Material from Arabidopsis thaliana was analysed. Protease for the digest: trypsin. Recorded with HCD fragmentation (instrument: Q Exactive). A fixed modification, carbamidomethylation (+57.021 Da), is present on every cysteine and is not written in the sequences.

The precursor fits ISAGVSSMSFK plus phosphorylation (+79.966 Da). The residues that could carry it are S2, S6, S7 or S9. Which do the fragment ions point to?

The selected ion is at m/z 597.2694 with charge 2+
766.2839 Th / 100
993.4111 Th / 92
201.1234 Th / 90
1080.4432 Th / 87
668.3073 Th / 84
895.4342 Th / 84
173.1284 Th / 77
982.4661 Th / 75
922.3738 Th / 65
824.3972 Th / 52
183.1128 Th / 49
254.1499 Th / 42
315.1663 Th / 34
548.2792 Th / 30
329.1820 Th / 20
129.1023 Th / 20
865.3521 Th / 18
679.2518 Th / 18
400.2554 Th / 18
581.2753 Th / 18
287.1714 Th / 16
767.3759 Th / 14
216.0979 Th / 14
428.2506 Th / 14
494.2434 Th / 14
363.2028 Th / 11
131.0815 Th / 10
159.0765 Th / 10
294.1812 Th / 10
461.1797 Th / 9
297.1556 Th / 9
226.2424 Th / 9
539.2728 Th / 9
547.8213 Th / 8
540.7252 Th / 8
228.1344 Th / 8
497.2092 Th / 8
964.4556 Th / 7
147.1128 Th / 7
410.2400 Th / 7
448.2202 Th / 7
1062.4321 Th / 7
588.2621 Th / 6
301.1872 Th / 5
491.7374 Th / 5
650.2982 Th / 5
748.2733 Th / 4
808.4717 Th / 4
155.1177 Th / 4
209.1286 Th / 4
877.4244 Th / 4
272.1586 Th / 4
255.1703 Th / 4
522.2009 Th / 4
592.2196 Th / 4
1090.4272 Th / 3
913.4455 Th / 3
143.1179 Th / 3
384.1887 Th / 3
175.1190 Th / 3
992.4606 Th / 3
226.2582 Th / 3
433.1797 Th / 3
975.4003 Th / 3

For y3 at 461.1797 and y4 at 592.2196, S9 gives a match and placement on S7 gives none. y3 at 461.1797, y4 at 592.2196 and y5 at 679.2518 will fit S9 but will not fit S6. b2 at 201.1234, y6 at 766.2839 and y9 at 993.4111 will fit S9 but will not fit S2. Localized to S9: ISAGVSSMS[Phospho]FK.

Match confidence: almost certain
Peaks accounted for:
y1 +K 147.1128
y2 +F 294.1812
y3 +S[Phospho] 461.1797
y4 +M 592.2196
y5 +S 679.2518
y6 +S 766.2839
y7 +V 865.3521
y7++ 433.1797
y8 +G 922.3738
y9 +A 993.4111
y9++ 497.2092
y10 +S 1080.4432
y10++ 540.7252
b2 +IS 201.1234
b3 +A 272.1586
b4 +G 329.1820
b5 +V 428.2506
y1-H2O 129.1023
y3-H3PO4 363.2028
y4-H3PO4 494.2434
y5-H3PO4 581.2753
y6-H3PO4 668.3073
y6-H2O 748.2733
y7-H3PO4 767.3759
y7-H3PO4++ 384.1887
y8-H3PO4 824.3972
y9-H3PO4 895.4342
y9-H2O 975.4003
y9-H3PO4++ 448.2202
y10-H3PO4 982.4661
y10-H2O 1062.4321
y10-H3PO4++ 491.7374
b2-H2O 183.1128
b3-H2O 254.1499
b5-H2O 410.2400
a2 173.1284
a4 301.1872
a5 400.2554
prec-H3PO4++ 548.2792
prec-H2O++ 588.2621
int. SA-CO 131.0815
int. SA 159.0765
int. SAG 216.0979
int. AGV 228.1344
int. SAGV 315.1663